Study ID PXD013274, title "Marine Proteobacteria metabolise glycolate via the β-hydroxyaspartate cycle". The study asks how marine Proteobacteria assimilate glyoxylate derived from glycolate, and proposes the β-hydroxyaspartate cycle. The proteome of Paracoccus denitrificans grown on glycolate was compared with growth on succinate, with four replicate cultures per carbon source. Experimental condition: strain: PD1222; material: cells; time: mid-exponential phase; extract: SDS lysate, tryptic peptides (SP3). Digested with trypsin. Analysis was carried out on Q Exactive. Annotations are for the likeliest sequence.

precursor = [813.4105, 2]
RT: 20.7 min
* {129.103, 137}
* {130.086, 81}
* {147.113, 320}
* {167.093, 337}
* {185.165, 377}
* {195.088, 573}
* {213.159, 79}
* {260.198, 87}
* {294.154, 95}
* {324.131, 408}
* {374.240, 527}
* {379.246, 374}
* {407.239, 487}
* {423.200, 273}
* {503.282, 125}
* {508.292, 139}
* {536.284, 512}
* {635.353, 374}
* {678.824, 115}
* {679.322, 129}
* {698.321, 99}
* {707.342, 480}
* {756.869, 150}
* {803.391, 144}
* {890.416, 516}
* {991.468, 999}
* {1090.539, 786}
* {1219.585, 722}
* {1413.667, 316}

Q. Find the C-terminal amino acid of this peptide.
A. K, that is, lysine.

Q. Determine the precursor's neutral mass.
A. Taking the proton mass 1.00728 off the m/z and then multiplying by 2 gives 1624.806 Da.

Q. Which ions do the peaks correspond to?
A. 147.11 = y1 +K; 260.20 = y2 +L; 374.24 = y4 +GG; 503.28 = y5 +E; 803.39 = y8 +GNE; 890.42 = y9 +S; 991.47 = y10 +T; 1090.54 = y11 +V; 1219.59 = y12 +E; 678.82 = y13++ +H; 1413.67 = y14 +G; 707.34 = y14++; 756.87 = y15++ +V; 213.16 = b2 +IV; 407.24 = b4 +GH; 536.28 = b5 +E; 635.35 = b6 +V; 129.10 = y1-H2O; 130.09 = y1-NH3; 698.32 = y14-H2O++; 185.17 = a2; 379.25 = a4; 508.29 = a5; 167.09 = int. GH-CO; 195.09 = int. GH; 294.15 = int. VGH; 324.13 = int. GHE; 423.20 = int. VGHE; 679.32 = y13++ 13C

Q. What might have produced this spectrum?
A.
- IVGHEVTSGNEEGGLK | 99%

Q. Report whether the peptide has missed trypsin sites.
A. No missed sites.

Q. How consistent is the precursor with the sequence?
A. That is an error of +0.5 ppm, since the calculated m/z is 813.4101.

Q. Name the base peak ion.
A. You are looking at y10 at m/z 991.468, which corresponds to the last 10 residues (TSGNEEGGLK), charge 1+.

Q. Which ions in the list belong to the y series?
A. y1, y2, y4, y5, y8, y9, y10, y11, y12, y13, y14 and y15.